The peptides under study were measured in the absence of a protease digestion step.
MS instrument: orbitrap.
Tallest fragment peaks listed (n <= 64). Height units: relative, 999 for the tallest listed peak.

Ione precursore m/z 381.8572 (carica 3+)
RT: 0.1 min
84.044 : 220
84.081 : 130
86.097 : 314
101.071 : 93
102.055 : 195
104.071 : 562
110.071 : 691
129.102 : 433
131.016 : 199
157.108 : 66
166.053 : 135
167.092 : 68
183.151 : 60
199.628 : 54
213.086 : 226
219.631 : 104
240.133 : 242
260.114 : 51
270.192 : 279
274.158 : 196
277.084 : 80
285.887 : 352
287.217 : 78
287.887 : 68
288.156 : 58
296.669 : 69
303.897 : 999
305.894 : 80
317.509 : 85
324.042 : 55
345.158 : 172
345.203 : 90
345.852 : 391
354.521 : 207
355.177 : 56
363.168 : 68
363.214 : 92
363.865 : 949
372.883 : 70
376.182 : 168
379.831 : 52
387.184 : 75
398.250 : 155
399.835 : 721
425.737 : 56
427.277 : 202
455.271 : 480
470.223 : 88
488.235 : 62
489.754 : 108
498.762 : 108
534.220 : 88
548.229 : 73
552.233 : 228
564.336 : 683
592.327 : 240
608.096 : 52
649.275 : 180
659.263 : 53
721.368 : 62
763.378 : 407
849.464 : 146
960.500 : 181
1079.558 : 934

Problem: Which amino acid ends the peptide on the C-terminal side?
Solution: The residue is methionine (M).

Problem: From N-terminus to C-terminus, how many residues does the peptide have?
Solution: Residue count: 9.

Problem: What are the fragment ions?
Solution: 84.044 (immonium E-H2O), 84.081 (immonium K-NH3), 86.097 (immonium L/I), 101.071 (immonium Q), 102.055 (immonium E), 110.071 (immonium H), 166.053 (y(1)), 199.628 (b(3)(2+)), 270.192 (b(2)), 277.084 (y(2)-H2O), 288.156 (b(5)-NH3(2+)), 296.669 (b(5)(2+)), 376.182 (precursor-NH3(3+)), 387.184 (internal EKE), 398.250 (b(3)), 427.277 (a(4)), 455.271 (b(4)), 488.235 (y(4)-CH4SO), 489.754 (b(8)(2+)), 534.220 (y(4)-H2O), 552.233 (y(4)), 564.336 (a(5)), 592.327 (b(5)), 721.368 (b(6)), 849.464 (b(7)), 960.500 (b(8)-H2O)

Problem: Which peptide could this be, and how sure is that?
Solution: RLQGHEKEM(+15.99)
Conf.: high